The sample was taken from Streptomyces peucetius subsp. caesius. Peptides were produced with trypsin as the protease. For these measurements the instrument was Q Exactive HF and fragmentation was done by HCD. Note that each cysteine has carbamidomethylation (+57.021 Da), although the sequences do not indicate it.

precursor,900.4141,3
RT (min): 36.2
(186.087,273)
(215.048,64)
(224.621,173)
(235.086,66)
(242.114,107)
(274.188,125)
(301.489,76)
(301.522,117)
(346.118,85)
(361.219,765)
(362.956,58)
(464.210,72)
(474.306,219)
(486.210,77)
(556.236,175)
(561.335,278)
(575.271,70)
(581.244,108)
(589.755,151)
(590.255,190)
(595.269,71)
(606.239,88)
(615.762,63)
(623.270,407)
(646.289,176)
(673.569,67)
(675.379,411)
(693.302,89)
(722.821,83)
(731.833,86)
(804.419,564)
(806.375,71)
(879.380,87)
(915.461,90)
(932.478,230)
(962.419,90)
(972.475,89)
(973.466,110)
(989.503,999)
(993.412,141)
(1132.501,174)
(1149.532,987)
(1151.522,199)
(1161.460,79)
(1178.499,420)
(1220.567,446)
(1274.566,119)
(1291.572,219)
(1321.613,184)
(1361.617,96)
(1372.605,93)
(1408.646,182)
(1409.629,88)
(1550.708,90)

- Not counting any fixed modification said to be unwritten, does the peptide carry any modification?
  No, none to report.

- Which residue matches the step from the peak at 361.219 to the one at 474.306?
  gap=113.087; residue=leucine or isoleucine (L/I); residue mass=113.084

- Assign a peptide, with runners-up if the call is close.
  NANWHPQNTDLSTACGQENSISVR
Conf.: 99%

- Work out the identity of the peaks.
  989.503,y9
1149.532,y10
361.219,y3
804.419,y7
1220.567,y11
1178.499,b10
675.379,y6
623.270,b5
561.335,y5
186.087,b2
932.478,y8
1291.572,b11
474.306,y4
590.255,b10^2+i
1321.613,y12
1408.646,y13
646.289,b11^2
556.236,internal PQNTD
1132.501,y10-17
589.755,b10^2
274.188,y2
1274.566,b11-17
581.244,b10-17^2
1550.708,b14
915.461,y8-17
962.419,b8
972.475,y9-17
606.239,b5-17
346.118,internal CGQ
1161.460,b10-17
486.210,b4
595.269,a5
575.271,y10^2

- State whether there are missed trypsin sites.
  It has none.